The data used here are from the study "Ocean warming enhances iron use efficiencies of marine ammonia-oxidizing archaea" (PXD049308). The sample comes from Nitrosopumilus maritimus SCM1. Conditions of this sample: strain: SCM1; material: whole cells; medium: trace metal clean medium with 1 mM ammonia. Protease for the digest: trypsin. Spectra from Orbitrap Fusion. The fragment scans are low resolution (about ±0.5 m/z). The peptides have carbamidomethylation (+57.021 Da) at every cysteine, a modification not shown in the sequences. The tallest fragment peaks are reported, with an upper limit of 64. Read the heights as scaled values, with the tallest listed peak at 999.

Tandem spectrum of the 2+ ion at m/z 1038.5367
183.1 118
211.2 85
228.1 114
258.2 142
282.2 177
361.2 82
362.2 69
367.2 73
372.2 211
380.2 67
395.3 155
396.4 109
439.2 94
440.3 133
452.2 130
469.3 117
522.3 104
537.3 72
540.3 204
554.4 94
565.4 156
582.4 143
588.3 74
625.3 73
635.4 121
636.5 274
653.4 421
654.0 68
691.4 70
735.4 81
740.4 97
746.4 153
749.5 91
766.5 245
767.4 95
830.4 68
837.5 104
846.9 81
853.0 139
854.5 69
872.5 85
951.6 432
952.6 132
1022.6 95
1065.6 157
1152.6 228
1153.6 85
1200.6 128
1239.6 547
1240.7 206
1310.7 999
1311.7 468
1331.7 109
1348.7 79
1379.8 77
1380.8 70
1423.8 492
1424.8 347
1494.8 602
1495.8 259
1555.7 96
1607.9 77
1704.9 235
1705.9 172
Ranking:
- SGLNPIAIASSNPNSLTYEK - almost certain, 99%
Elemental formula: C90H146N24O32; Calculated mass: 2075.0535 Da; Mass error: +2.6 ppm; Bonds covered: 14 of 19; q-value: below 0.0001; Protein: Oxidoreductase domain protein (Nmar_0171, A9A1U6); Precursor neutral mass: 2075.059 Da
Fragment matches: 258.2 -> b3; 372.2 -> b4; 439.2 -> y3; 452.2 -> b5-NH3; 469.3 -> b5; 522.3 -> y4-H2O; 540.3 -> y4; 554.4 -> a6; 565.4 -> b6-NH3; 582.4 -> b6; 625.3 -> a7; 635.4 -> b7-H2O or y5-H2O; 636.5 -> b7-NH3 or y5-NH3; 653.4 -> y5 or b7; 740.4 -> y6; 749.5 -> b8-NH3; 766.5 -> b8; 767.4 -> b8 M+1; 837.5 -> b9; 853.0 -> y16++; 854.5 -> y7; 951.6 -> y8; 952.6 -> y8 M+1; 1065.6 -> y9; 1152.6 -> y10; 1153.6 -> y10 M+1; 1239.6 -> y11; 1240.7 -> y11 M+1; 1310.7 -> y12; 1311.7 -> y12 M+1; 1423.8 -> y13; 1424.8 -> y13 M+1; 1494.8 -> y14; 1495.8 -> y14 M+1; 1607.9 -> y15; 1704.9 -> y16; 1705.9 -> y16 M+1